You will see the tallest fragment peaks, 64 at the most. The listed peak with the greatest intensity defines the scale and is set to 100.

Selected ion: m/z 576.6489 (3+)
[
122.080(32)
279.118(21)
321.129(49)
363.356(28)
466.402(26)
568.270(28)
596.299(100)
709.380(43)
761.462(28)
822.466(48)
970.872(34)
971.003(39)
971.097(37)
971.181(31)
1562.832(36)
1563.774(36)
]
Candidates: {"TESHLPLQLLANTYK": "90%"}
Modified residues: none
Calculated mass: 1726.9254 Da
Matched intensity: 36%
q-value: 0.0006
Source protein: Uncharacterized protein (SS50377_14935, V6LL49)
Position in protein: 125-139
Measured neutral mass: 1726.925 Da
Order taken from the database: T1-L5, P6-Q8, A11-K15
Identified fragments: 568.270: b5, 596.299: y5, 709.380: y6, 822.466: y7

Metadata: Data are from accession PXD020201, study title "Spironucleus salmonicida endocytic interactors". Source species: Spironucleus salmonicida. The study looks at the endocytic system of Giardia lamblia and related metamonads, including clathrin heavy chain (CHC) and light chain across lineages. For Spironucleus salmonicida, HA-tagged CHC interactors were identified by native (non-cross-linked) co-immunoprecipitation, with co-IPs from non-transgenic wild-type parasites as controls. Native anti-HA co-immunoprecipitation from wild-type and HA-CHC transgenic S. salmonicida trophozoites without cross-linking; SDS-PAGE, Instant blue staining, in-gel trypsin digestion; label-free LC-MS/MS on Orbitrap Fusion Lumos; Scaffold spectral-count filtering. Conditions of this sample: extract: native anti-HA co-immunoprecipitation eluate. Enzymatic digestion was performed using trypsin. Mass spectrometer used: Orbitrap Fusion Lumos.